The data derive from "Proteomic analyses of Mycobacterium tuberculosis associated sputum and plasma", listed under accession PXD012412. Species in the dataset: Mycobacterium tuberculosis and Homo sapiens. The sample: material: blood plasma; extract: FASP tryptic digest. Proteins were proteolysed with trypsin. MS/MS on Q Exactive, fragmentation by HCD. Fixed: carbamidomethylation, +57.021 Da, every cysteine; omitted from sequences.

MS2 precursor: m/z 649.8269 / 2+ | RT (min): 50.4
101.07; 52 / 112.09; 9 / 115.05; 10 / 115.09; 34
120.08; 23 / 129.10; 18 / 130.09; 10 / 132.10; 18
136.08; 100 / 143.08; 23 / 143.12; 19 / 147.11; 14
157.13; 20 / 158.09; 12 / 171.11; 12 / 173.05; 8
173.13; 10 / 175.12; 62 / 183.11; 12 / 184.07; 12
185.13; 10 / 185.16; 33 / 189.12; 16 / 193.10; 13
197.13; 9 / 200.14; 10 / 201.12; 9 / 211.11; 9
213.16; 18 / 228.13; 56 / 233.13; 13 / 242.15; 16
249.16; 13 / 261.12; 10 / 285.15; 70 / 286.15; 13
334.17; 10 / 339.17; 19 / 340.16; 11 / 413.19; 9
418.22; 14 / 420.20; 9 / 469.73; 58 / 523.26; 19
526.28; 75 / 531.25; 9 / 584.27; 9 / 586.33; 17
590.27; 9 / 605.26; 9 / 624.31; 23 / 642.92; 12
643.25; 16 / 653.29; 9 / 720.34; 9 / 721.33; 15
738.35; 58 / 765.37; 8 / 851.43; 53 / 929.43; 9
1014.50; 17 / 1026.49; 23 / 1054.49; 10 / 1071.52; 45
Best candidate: [Carbamyl]-AIGYLNTGYQR (likely, 80%)
Observed mass: 1297.639 Da
Assignments:
imm. Q 101.07
imm. R-NH3 112.09
b1 115.05
imm. Y 136.08
internal IG-CO 143.12
y1-NH3 158.09
internal IG 171.11
y1 175.12
a2 200.14
b2 228.13
b3 285.15
y2-NH3 286.15
internal IGY 334.17
y4 523.26
y5 624.31
y6-H2O 720.34
y6-NH3 721.33
y6 738.35
y7 851.43
y8 1014.50
y9-NH3 1054.49
y9 1071.52